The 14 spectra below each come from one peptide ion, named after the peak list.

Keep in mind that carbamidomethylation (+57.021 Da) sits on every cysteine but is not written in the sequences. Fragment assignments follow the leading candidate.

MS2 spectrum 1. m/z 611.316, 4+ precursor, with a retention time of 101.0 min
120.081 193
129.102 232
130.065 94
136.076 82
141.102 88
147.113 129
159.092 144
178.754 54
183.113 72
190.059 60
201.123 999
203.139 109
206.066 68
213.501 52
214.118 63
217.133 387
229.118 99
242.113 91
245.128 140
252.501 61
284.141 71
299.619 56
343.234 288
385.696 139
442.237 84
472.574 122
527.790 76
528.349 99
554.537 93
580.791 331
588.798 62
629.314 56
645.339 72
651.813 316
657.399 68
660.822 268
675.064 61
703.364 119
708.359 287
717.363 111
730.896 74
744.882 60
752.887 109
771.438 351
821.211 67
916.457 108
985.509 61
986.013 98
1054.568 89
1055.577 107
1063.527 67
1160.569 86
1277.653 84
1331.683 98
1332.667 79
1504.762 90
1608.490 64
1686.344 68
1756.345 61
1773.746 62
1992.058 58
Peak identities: 120.081: immonium F, 129.102: y1-H2O, 136.076: immonium Y, 147.113: y1, 159.092: immonium W, 201.123: a2, 229.118: b2, 343.234: y3, 527.790: y9^2, 528.349: y5, 657.399: y6, 771.438: y7, 985.509: y17^2, 986.013: y17^2 iso1, 1054.568: y9, 1055.577: y9 iso1, 1331.683: y11
Sequence: DLPFSSTLHLYNPWNEGKPVK
ID confidence: probable
Next best: none close
Calculated mass: 2441.2379 Da; Source protein: YTH domain-containing protein 1 (LOC113495739, A0A7E5VQ91); Order not fixed by the main ion series: D1-L2, P3-F4, S5-L10, Y11-N12, P13-W14, G17-K18, P19-V20

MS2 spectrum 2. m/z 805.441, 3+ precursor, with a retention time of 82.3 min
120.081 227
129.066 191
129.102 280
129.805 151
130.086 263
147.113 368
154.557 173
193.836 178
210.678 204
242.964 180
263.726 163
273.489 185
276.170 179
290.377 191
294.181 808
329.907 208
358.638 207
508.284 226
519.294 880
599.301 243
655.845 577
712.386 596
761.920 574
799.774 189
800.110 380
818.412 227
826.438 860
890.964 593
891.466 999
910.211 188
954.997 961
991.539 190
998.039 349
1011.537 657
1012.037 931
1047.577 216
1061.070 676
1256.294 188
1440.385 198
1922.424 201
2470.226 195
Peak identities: 120.081: immonium F, 129.102: y1-H2O, 130.086: y1-NH3, 147.113: y1, 276.170: y2-H2O, 294.181: y2, 519.294: b9^2, 655.845: b12^2, 712.386: b13^2, 761.920: b14^2, 826.438: b15^2, 890.964: b16^2, 891.466: b16^2 iso1, 954.997: b17^2, 991.539: y8, 1011.537: b18^2, 1012.037: b18^2 iso1, 1061.070: b19^2
Sequence: QAPRRVITDTGDIVEEQLVFK
ID confidence: confident
Next best: none close
Calculated mass: 2413.2965 Da; Source protein: Zinc finger protein 184-like isoform X1 (LOC113505628, A0A7E5WUK3); Order not fixed by the main ion series: Q1-D9, T10-D12

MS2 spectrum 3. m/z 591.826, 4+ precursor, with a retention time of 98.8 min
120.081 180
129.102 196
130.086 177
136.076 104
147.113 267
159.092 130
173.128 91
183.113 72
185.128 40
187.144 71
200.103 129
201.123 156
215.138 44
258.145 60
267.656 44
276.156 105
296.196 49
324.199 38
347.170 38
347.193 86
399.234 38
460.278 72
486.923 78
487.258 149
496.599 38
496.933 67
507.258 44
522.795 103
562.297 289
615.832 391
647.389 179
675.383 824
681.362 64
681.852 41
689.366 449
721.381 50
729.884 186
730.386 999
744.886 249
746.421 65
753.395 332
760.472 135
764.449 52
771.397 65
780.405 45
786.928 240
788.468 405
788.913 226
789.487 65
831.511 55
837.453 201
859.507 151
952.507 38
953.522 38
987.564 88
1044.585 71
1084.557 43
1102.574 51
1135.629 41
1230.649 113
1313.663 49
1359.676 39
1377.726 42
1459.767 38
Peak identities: 120.081: immonium F, 129.102: y1-H2O, 130.086: y1-NH3, 136.076: immonium Y, 147.113: y1, 159.092: immonium W, 185.128: LA internal, 187.144: TL-CO internal, 200.103: AQ internal, 215.138: TL internal, 258.145: y2-H2O, 276.156: y2, 347.170: AQF internal, 347.193: y3, 399.234: b3, 460.278: y4, 522.795: y9^2, 562.297: b4, 615.832: y10^2, 647.389: a5, 675.383: b5, 689.366: y11^2, 744.886: y12-NH3^2, 753.395: y12^2, 760.472: a6, 780.405: b12-NH3^2, 788.468: b6, 788.913: b12^2, 831.511: a7, 859.507: b7, 987.564: b8, 1044.585: y9, 1230.649: y10, 1377.726: y11
Sequence: ERIYLLAQFWQQRATLAEK
ID confidence: confident
Next best: none close
Calculated mass: 2363.2750 Da; Source protein: Homeobox protein cut-like (LOC113503083, A0A7E5WK19); Order not fixed by the main ion series: E1-I3, R13-T15

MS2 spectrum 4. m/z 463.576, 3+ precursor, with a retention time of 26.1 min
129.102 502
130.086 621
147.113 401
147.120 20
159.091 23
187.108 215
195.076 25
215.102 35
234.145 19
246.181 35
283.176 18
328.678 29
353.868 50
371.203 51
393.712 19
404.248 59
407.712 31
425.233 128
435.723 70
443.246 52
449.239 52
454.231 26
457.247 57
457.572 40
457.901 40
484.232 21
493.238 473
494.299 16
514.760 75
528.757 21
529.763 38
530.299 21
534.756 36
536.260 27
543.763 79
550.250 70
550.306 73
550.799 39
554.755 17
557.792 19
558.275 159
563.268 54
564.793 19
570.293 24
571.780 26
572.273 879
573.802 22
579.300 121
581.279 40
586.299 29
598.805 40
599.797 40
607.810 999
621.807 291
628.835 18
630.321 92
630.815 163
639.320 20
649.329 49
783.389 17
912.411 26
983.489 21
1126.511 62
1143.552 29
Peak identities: 129.102: y1-H2O, 130.086: y1-NH3, 147.113: y1, 187.108: a2, 215.102: b2, 246.181: y2, 353.868: y9^3, 371.203: b6^2, 393.712: y7-H2O^2, 404.248: y4, 425.233: y11^3, 435.723: b7^2, 443.246: y8-H2O^2, 457.572: precursor-H2O^3, 457.901: precursor-NH3^3, 484.232: b8-H2O^2, 493.238: b8^2, 530.299: y9^2, 534.756: b9-H2O^2, 543.763: b9^2, 563.268: b10-H2O^2, 572.273: b10^2, 579.300: y10-NH3^2, 621.807: b11^2, 628.835: y11-NH3^2, 1126.511: b10-NH3
Sequence: DVDRVREDTGVK
ID confidence: confident
Next best: none close
Calculated mass: 1387.7056 Da; Source protein: Nucleolar GTP-binding protein 2 (LOC113501444, A0A7E5WCK4); Order not fixed by the main ion series: R4-R6

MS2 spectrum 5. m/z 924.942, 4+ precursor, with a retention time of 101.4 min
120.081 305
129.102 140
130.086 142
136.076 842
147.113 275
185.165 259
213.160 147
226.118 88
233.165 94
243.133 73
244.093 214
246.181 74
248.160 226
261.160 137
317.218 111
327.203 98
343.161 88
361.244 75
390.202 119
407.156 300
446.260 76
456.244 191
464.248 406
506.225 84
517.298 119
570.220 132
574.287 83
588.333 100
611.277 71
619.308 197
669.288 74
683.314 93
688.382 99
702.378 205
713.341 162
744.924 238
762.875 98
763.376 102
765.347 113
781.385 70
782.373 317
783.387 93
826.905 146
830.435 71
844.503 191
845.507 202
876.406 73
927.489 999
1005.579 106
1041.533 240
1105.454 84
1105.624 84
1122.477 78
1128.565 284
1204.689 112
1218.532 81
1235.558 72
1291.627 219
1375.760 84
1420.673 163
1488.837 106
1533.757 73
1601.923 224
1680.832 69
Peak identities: 120.081: immonium F, 129.102: y1-H2O, 130.086: y1-NH3, 136.076: immonium Y, 147.113: y1, 185.165: a2, 213.160: b2, 226.118: PQ internal, 233.165: IF-CO internal, 243.133: LE internal, 244.093: NE internal, 246.181: y2, 261.160: IF internal, 317.218: y3, 327.203: b3, 343.161: VNE internal, 390.202: FLE internal, 407.156: NEY internal, 446.260: y4, 456.244: b4, 464.248: y9^2, 506.225: VNEY internal, 517.298: y5, 570.220: NEYY internal, 588.333: y6, 611.277: PQNAAE internal, 619.308: b5, 702.378: y7, 765.347: b6-NH3, 782.373: b6, 830.435: y8, 927.489: y9, 1041.533: y10, 1128.565: y11, 1291.627: y12, 1420.673: y13, 1533.757: y14, 1680.832: y15
Sequence: IVNEYYPTSENGNTTGYIFLEYSNPQNAAEAVK
ID confidence: confident
Next best: none close
Calculated mass: 3695.7268 Da; Source protein: Eukaryotic translation initiation factor 3 subunit B (LOC113494682, A0A7E5VL21); Order not fixed by the main ion series: I1-V2, P7-I18

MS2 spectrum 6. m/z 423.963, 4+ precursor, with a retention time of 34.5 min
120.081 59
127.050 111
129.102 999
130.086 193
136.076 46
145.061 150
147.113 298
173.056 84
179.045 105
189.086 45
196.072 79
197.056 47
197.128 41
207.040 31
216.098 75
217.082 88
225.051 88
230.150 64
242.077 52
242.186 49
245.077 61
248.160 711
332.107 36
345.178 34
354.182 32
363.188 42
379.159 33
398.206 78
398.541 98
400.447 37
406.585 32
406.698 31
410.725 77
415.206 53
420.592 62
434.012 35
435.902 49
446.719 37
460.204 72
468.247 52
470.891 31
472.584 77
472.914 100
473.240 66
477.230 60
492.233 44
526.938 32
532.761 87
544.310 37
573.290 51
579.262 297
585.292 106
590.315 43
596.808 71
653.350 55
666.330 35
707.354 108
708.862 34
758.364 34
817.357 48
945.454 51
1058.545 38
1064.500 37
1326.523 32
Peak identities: 129.102: y1-H2O, 130.086: y1-NH3, 145.061: a2, 147.113: y1, 173.056: b2, 189.086: SE-CO internal, 216.098: SQ internal, 217.082: SE internal, 230.150: y2-H2O, 242.077: b3-H2O, 242.186: IK internal, 245.077: DE internal, 248.160: y2, 332.107: SED internal, 345.178: y3-H2O, 354.182: y6^2, 363.188: y3, 398.206: y10^3, 398.541: y10^3 iso1, 410.725: y7^2, 435.902: y11^3, 460.204: KSED internal, 492.233: y4, 532.761: y9^2, 579.262: y5, 596.808: y10^2, 653.350: y11^2, 707.354: y6, 708.862: y12-NH3^2, 1064.500: y9
Sequence: DGSQIKDEIKSEDTK
ID confidence: confident
Next best: none close
Calculated mass: 1691.8214 Da; Order not fixed by the main ion series: D1-G2, S3-Q4, D7-E8

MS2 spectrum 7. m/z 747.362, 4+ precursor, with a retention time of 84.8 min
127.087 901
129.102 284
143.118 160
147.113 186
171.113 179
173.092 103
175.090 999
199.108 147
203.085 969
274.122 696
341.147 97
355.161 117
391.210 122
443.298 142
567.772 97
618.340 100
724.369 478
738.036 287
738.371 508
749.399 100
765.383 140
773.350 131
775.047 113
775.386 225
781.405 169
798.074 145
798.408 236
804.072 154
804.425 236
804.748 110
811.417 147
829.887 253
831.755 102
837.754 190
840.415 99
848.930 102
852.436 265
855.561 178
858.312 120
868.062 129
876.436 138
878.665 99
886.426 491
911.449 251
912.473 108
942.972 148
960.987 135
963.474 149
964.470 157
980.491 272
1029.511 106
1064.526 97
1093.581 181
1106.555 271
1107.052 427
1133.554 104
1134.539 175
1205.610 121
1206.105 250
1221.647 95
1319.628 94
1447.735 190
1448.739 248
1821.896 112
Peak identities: 129.102: y1-H2O, 143.118: VA-CO internal, 147.113: y1, 171.113: VA internal, 173.092: AT internal, 175.090: a2, 199.108: TP internal, 203.085: b2, 274.122: b3, 355.161: PEQ internal, 391.210: AYR internal, 618.340: y4, 724.369: y11^2, 738.036: y19^3, 738.371: y19^3 iso1, 781.405: y5, 804.072: y21^3, 837.754: y22^3, 840.415: y13^2, 852.436: y6, 911.449: y15^2, 960.987: y16^2, 963.474: y7-NH3, 964.470: y7-NH3 iso1, 980.491: y7, 1029.511: y17^2, 1093.581: y8, 1106.555: y19^2, 1107.052: y19^2 iso1, 1205.610: y21^2, 1206.105: y21^2 iso1, 1221.647: y9, 1447.735: y11, 1448.739: y11 iso1, 1821.896: y15
Sequence: AMAMATPTPGHVAAMTPEQLQAYRWEK
ID confidence: confident
Next best: none close
Calculated mass: 2985.4299 Da; Order not fixed by the main ion series: A1-M2, M4-A5, P7-T8, P9-G10, M15-T16, P17-E18, R24-E26

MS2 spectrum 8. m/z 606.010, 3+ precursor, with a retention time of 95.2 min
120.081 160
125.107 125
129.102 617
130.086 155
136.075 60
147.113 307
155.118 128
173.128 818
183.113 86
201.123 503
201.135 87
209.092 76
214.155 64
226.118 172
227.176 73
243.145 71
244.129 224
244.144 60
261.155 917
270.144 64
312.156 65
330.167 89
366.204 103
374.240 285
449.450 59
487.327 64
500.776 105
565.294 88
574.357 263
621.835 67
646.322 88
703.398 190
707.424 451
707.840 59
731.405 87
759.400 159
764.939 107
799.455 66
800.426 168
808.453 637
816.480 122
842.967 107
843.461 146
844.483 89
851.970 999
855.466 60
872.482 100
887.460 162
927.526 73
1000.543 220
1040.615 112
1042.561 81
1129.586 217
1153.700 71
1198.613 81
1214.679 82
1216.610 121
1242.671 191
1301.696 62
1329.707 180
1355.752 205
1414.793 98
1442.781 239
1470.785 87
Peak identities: 129.102: y1-H2O, 130.086: y1-NH3, 147.113: y1, 173.128: a2, 183.113: b2-H2O, 201.123: b2, 227.176: LL internal, 243.145: y2-H2O, 244.129: y2-NH3, 261.155: y2, 270.144: b3-H2O, 312.156: LES-H2O internal, 330.167: LES internal, 374.240: y3, 487.327: y4, 500.776: b9^2, 574.357: y5, 621.835: b11^2, 646.322: b6, 703.398: y6, 707.424: y12^2, 731.405: a7, 759.400: b7, 764.939: y13^2, 799.455: y7-NH3, 808.453: y14^2, 816.480: y7, 842.967: y15-H2O^2, 843.461: y15-NH3^2, 851.970: y15^2, 855.466: b8-NH3, 872.482: b8, 927.526: y8-NH3, 1000.543: b9, 1214.679: a11, 1242.671: b11, 1329.707: b12, 1414.793: a13, 1442.781: b13
Sequence: LSSDSRLLQLESLINK
ID confidence: confident
Next best: none close
Calculated mass: 1815.0102 Da; Source protein: Midasin (LOC113494871, A0A7E5VLK3); Order not fixed by the main ion series: S5-R6

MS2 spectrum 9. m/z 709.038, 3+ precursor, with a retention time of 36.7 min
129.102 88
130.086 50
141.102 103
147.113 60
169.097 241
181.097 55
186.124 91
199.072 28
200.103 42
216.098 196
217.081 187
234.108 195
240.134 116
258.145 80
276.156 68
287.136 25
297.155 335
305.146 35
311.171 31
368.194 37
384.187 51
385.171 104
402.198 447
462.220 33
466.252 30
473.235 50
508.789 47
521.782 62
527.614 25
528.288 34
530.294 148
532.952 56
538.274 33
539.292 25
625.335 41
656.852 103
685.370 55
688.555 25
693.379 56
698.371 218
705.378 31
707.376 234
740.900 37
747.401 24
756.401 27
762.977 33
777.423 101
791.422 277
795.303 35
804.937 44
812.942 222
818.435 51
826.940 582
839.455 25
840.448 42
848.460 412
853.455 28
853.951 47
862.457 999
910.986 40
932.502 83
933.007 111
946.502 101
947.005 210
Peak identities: 141.102: PA-CO internal, 169.097: PA internal, 200.103: AQ internal, 216.098: y2-H2O, 217.081: y2-NH3, 234.108: y2, 240.134: PAA internal, 287.136: y3-H2O, 297.155: PAQ internal, 305.146: y3, 311.171: PAAA internal, 368.194: APAQ internal, 384.187: y4-H2O, 385.171: y4-NH3, 402.198: y4, 473.235: y5, 656.852: b12^2, 698.371: b13-H2O^2, 707.376: b13^2, 791.422: b15^2, 826.940: b16^2, 853.455: b17-H2O^2, 853.951: b17-NH3^2, 862.457: b17^2, 910.986: b18^2, 946.502: b19^2, 947.005: b19^2 iso1
Sequence: KDRIREEAAATATPAAAPAQS
ID confidence: probable
Next best: none close
Calculated mass: 2124.0923 Da; Source protein: 60S ribosomal protein L3 (LOC113506956, A0A7E5WYP5); Order not fixed by the main ion series: K1-A12, P14-A15, Q20-S21

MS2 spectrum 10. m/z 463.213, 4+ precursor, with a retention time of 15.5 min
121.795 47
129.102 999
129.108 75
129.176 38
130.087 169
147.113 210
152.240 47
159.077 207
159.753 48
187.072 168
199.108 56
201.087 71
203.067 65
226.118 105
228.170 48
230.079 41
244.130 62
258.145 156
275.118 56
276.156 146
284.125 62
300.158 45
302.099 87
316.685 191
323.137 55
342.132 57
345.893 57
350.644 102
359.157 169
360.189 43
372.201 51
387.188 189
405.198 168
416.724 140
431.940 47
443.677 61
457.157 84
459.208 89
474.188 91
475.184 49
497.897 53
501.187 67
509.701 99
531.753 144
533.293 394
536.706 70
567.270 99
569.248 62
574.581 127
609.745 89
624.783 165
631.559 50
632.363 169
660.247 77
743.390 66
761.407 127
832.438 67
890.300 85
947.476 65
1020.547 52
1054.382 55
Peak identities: 129.102: y1-H2O, 130.087: y1-NH3, 147.113: y1, 159.077: DA-CO internal, 187.072: DA internal, 201.087: AE internal, 226.118: b2-H2O, 228.170: VK internal, 244.130: b2, 258.145: y2-H2O, 276.156: y2, 300.158: AEV internal, 302.099: DAD internal, 316.685: y5^2, 342.132: b3-NH3, 350.644: b6-NH3^2, 359.157: b3, 372.201: y6-H2O^2, 387.188: y3-H2O, 405.198: y3, 416.724: y7^2, 443.677: b8-NH3^2, 457.157: b4-NH3, 474.188: b4, 497.897: y13^3, 501.187: b9-NH3^2, 509.701: b9^2, 531.753: y9^2, 533.293: y4, 536.706: b10-NH3^2, 567.270: y10^2, 574.581: y15^3, 609.745: b11^2, 624.783: y11^2, 632.363: y5, 743.390: y6-H2O, 761.407: y6, 832.438: y7, 947.476: y8
Sequence: KDDDKDADDAEVKEEK
ID confidence: confident
Next best: none close
Calculated mass: 1848.8225 Da; Source protein: Zinc finger protein on ecdysone puffs isoform X1 (LOC113494806, A0A7E5VLA1); Order not fixed by the main ion series: none

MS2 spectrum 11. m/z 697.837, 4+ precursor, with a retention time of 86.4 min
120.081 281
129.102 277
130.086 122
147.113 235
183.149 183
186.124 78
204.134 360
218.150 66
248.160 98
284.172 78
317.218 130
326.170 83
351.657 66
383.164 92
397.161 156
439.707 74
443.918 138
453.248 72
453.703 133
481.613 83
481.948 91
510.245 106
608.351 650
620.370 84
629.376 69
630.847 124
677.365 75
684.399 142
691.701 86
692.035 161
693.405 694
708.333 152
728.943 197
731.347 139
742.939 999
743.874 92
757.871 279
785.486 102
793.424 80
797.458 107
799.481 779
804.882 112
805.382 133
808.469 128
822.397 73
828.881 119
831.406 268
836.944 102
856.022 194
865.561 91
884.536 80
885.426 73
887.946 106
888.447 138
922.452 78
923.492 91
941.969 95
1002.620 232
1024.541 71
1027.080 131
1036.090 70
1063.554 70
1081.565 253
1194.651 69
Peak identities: 129.102: y1-H2O, 130.086: y1-NH3, 147.113: y1, 218.150: y2, 397.161: b6^2, 453.703: b7^2, 510.245: b8^2, 708.333: b11-H2O^2, 757.871: b12-H2O^2, 828.881: y14^2, 885.426: y15^2, 941.969: y16^2
Sequence: HRSDHCILLWDVYRGSMLSDEAK
ID confidence: probable
Next best: none close
Calculated mass: 2787.3221 Da; Source protein: GATOR complex protein MIOS isoform X1 (LOC113501837, A0A7E5WET2); Order not fixed by the main ion series: H1-C6, W10-E21

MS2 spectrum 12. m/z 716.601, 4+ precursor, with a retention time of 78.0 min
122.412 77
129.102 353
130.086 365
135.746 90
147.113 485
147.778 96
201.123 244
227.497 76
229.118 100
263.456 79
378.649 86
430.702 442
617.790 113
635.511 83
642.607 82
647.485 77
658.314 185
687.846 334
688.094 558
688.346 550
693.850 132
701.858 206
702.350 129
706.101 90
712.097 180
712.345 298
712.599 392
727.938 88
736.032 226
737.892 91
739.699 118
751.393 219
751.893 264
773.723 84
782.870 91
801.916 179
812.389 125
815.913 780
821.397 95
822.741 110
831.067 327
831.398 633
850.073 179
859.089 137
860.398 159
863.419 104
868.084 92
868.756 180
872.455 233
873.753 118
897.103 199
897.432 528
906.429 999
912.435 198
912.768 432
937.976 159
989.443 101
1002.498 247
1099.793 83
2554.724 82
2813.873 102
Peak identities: 129.102: y1-H2O, 130.086: y1-NH3, 147.113: y1, 201.123: a2, 229.118: b2, 430.702: y8^2, 658.314: b6, 687.846: y25^4, 688.094: y25^4 iso1, 688.346: y25^4 iso2, 701.858: b13^2, 712.097: precursor-H2O^4, 712.345: precursor-NH3^4, 712.599: precursor-NH3^4 iso1, 736.032: y20^3, 751.393: b14^2, 751.893: b14^2 iso1, 815.913: b15^2, 831.067: b23^3, 831.398: b23^3 iso1, 860.398: y8, 863.419: b24^3, 872.455: b16^2, 906.429: b25^3, 937.976: b17^2, 989.443: y9, 1002.498: b18^2
Sequence: DLASRDVVSRAMTVEIMEGRGCGPEK
ID confidence: probable
Next best: none close
Calculated mass: 2862.3786 Da; Order not fixed by the main ion series: A3-D6, V7-T13, G19-G23

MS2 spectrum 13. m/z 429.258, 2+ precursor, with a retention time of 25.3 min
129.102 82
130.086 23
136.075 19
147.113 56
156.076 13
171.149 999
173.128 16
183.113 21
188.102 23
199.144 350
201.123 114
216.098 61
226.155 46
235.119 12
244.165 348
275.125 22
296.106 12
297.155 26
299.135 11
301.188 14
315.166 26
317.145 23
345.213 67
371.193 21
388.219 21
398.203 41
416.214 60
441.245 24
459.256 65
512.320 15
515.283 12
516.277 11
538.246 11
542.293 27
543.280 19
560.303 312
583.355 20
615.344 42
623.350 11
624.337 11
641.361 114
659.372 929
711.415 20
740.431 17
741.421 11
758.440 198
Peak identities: 129.102: y1-H2O, 130.086: y1-NH3, 147.113: y1, 171.149: a2, 173.128: VT-CO internal, 183.113: VT-H2O internal, 188.102: TN-CO internal, 199.144: b2, 201.123: VT internal, 216.098: TN internal, 226.155: y2-H2O, 244.165: y2, 297.155: VTN-H2O internal, 299.135: TNT-H2O internal, 315.166: VTN internal, 317.145: TNT internal, 345.213: y3, 416.214: VTNT internal, 441.245: y4-H2O, 459.256: y4, 542.293: y5-H2O, 543.280: y5-NH3, 560.303: y5, 641.361: y6-H2O, 659.372: y6, 740.431: y7-H2O, 741.421: y7-NH3, 758.440: y7
Sequence: VVVTNTPK
ID confidence: confident
Next best: none close
Calculated mass: 856.5018 Da; Source protein: EIF-2-alpha kinase activator GCN1 (LOC113504678, A0A7E5WRW0); Order not fixed by the main ion series: none

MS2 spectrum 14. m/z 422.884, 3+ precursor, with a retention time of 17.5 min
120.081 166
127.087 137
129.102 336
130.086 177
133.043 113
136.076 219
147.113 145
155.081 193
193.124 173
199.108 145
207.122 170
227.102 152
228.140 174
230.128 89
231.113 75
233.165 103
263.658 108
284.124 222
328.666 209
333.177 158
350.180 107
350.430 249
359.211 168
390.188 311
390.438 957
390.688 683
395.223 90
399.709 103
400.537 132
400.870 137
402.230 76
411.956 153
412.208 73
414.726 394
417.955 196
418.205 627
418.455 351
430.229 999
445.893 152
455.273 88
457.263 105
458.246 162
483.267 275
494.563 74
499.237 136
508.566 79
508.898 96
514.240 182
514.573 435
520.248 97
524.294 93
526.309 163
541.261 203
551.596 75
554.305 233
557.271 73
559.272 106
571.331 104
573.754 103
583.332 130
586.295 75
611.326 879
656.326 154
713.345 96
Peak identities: 129.102: y1-H2O, 130.086: y1-NH3, 147.113: y1, 284.124: GPE internal, 328.666: y6^2, 333.177: y3, 430.229: y4, 455.273: a5, 483.267: b5, 524.294: PRAAAG internal, 526.309: a6, 541.261: y5-H2O, 554.305: b6, 559.272: y5, 583.332: a7, 611.326: b7, 656.326: y6, 713.345: y7
Sequence: SPRAAAGPEPGEK
ID confidence: probable
Next best: none close
Calculated mass: 1265.6364 Da; Source protein: Splicing factor, arginine/serine-rich 15 isoform X1 (LOC113505932, A0A7E5WVQ1); Order not fixed by the main ion series: S1-A5, G11-E12

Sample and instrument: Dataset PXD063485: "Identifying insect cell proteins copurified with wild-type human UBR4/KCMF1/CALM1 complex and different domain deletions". The sample was taken from Trichoplusia ni. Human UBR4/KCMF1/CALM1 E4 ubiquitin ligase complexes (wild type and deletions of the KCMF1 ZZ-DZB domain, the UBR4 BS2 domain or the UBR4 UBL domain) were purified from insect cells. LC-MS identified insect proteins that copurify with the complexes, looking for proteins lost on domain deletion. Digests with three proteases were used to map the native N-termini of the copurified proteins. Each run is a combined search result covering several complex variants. Experimental condition: strain: High Five cells; material: purified recombinant human UBR4/KCMF1/CALM1 complex with copurified insect proteins; extract: HisTrap affinity and size-exclusion purification. The proteins were cleaved with trypsin. Instrument and fragmentation method: Orbitrap Exploris 480, HCD.